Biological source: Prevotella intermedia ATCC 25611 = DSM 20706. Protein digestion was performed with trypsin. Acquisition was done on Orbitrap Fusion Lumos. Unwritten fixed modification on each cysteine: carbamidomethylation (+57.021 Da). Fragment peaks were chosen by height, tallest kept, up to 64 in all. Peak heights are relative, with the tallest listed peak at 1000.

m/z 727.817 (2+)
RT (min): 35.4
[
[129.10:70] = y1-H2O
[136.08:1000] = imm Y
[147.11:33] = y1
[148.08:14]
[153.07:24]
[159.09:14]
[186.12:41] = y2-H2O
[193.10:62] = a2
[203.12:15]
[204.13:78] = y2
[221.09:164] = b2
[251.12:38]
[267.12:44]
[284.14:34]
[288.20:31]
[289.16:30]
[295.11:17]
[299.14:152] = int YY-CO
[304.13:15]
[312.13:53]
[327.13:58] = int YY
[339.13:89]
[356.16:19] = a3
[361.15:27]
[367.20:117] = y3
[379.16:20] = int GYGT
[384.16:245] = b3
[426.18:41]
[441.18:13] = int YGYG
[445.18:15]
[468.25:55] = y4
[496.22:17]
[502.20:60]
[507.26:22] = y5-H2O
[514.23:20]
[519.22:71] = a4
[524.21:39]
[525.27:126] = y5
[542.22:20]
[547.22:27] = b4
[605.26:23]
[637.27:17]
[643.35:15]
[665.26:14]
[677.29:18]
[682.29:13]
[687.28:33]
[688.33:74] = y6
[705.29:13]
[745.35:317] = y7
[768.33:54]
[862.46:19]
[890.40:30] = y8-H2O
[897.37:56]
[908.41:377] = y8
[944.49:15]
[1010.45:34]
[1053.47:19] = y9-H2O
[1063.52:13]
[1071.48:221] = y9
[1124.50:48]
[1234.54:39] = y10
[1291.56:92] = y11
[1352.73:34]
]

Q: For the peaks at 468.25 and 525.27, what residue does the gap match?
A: Spacing 57.02 -> glycine (G), residue mass 57.02.

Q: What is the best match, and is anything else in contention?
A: YGYYYGYGTYGK 99%

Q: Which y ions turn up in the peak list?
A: y1, y2, y3, y4, y5, y6, y7, y8, y9, y10 and y11.

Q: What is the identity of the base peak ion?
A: Peak at m/z 136.08, assigned imm Y: the immonium ion of tyrosine.